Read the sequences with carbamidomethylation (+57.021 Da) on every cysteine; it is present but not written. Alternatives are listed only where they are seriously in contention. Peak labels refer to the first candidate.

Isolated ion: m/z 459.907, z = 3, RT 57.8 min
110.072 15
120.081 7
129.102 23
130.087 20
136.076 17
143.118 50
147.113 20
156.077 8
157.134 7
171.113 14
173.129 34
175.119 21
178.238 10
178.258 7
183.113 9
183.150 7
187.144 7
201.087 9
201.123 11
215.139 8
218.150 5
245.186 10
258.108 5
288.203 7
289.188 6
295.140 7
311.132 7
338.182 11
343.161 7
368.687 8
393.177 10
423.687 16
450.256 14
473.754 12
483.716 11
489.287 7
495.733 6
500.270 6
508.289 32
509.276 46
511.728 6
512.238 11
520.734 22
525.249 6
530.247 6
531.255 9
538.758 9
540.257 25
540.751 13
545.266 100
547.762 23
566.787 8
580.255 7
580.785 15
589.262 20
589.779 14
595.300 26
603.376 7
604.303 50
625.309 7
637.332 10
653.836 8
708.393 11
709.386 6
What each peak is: 129.10 y1-H2O, 130.09 y1-NH3, 143.12 a2, 147.11 y1, 171.11 b2, 201.12 y2-NH3, 218.15 y2, 289.19 y3, 512.24 y11++, 538.76 y12-H2O++, 547.76 y12++, 595.30 y13-H2O++, 604.30 y13++, 653.84 y14++
Possible sequences:
#1 AVLAIGGGSPIDAAK with a calcium ion in place of two protons (+37.947 Da) (unlocalised) [probable]

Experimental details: Organism(s): Moorella thermoacetica ATCC 39073. Sample conditions: strain: ATCC 39073. Cleavage enzyme: trypsin. MS/MS on Orbitrap Fusion Lumos, fragmentation by HCD.